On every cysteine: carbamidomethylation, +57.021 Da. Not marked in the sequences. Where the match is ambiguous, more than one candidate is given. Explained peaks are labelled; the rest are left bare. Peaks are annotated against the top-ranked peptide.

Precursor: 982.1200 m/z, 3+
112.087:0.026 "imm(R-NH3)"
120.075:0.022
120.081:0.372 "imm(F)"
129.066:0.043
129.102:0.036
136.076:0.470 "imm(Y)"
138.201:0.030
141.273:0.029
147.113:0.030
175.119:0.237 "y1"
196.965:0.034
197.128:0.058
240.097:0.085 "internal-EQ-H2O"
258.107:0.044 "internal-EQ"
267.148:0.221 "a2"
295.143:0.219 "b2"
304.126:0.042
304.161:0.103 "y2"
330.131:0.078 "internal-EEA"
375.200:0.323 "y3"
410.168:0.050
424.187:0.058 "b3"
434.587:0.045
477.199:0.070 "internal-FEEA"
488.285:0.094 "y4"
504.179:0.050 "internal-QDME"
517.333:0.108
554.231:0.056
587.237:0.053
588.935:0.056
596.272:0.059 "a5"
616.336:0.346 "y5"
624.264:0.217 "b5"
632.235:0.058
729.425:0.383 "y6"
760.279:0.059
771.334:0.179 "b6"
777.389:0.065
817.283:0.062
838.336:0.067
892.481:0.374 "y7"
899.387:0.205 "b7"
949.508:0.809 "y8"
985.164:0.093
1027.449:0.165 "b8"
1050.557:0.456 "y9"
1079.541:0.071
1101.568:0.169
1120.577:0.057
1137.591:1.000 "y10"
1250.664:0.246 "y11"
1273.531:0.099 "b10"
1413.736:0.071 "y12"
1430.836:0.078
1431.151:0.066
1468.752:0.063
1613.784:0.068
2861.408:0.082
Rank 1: FFEEAFQQDMEQYLSTGYLQIAER selected as M+1 65% / FFEEAFQQDMEQ[+0.9840]YLSTGYLQIAER 25%
Protein's organism: Homo sapiens

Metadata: Sampled organism(s): Homo sapiens. The proteins were cleaved with trypsin. Fragmentation | HCD.